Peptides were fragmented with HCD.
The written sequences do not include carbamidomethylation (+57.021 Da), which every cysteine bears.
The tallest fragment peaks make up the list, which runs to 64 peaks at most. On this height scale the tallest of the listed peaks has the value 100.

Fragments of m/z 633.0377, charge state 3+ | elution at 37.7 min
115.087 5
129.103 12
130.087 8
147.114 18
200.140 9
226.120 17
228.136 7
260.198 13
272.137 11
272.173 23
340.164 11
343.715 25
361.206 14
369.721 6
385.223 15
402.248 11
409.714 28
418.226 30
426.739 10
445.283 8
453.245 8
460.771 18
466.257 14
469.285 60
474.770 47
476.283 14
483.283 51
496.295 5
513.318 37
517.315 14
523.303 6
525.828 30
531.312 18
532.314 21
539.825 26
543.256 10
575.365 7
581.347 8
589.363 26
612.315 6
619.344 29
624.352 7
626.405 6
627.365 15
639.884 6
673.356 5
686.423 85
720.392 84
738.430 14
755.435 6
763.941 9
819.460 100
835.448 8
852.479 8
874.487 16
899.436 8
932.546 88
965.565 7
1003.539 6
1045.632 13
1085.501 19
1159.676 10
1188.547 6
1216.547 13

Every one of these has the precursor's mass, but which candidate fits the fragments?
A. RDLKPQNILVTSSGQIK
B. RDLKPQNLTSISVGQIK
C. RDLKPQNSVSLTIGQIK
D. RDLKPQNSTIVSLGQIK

Pick A, RDLKPQNILVTSSGQIK. Matched ions (b and y): 22 for A, 17 for B, 14 for C and 14 for D.

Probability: 99%
Fragment assignments: y(1)+ +K at 147.114, y(2)+ +I at 260.198, y(4)+ +GQ at 445.283, y(5)+ +S at 532.314, y(6)+ +S at 619.344, y(7)+ +T at 720.392, y(8)+ +V at 819.460, y(9)+ +L at 932.546, y(10)+ +I at 1045.632, y(11)+ +N at 1159.676, b(2)+ +RD at 272.137, b(3)+ +L at 385.223, b(4)+ +K at 513.318, b(6)+ +PQ at 738.430, b(6)++ at 369.721, b(7)+ +N at 852.479, b(7)++ at 426.739, b(8)+ +I at 965.565, b(8)++ at 483.283, b(9)++ +L at 539.825, b(10)++ +V at 589.363, b(11)++ +T at 639.884, y(1)-H2O+ at 129.103, y(1)-NH3+ at 130.087, b(4)-NH3+ at 496.295, b(6)-NH3++ at 361.206, b(7)-NH3+ at 835.448, b(7)-NH3++ at 418.226, b(8)-NH3++ at 474.770, b(9)-NH3++ at 531.312, prec-NH3+++ at 627.365, internal NI-CO at 200.140, internal PQ at 226.120, internal NI at 228.136, internal PQN at 340.164, internal PQNI at 453.245